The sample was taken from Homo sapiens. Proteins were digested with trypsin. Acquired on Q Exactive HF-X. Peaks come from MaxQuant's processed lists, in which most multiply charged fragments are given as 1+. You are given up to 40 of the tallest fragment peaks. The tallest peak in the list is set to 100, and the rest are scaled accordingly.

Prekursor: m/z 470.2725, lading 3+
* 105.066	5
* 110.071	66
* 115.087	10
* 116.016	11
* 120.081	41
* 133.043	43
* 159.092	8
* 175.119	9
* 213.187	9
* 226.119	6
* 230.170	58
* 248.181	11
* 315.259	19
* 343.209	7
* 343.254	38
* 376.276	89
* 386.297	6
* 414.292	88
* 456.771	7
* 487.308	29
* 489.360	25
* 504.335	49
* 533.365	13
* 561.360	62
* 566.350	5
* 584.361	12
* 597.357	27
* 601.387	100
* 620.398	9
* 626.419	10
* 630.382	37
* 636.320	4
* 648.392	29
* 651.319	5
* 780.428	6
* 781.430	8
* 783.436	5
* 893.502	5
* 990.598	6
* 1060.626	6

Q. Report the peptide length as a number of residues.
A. Number of residues: 8.

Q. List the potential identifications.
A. [TMT6plex]-IAFSC[Carbamidomethyl]PQK[TMT6plex]
Reliability: almost certain, 99%

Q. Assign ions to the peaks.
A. y1+ = 376.276, y2+ = 504.335, y3+ = 601.387, b1+ = 343.254, b2+ = 414.292, b3+ = 561.360, b4+ = 648.392, y2-NH3+ = 487.308, y3-NH3+ = 584.361, b4-H2O+ = 630.382, a1+ = 315.259, a2+ = 386.297, a3+ = 533.365, a4+ = 620.398, int(PQ) = 226.119, immonium F = 120.081, immonium C(cam) = 133.043, whole tag = 230.170

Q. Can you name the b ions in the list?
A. b1, b2, b3 and b4.

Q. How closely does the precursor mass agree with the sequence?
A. +0.5 ppm, based on a calculated m/z of 470.2723.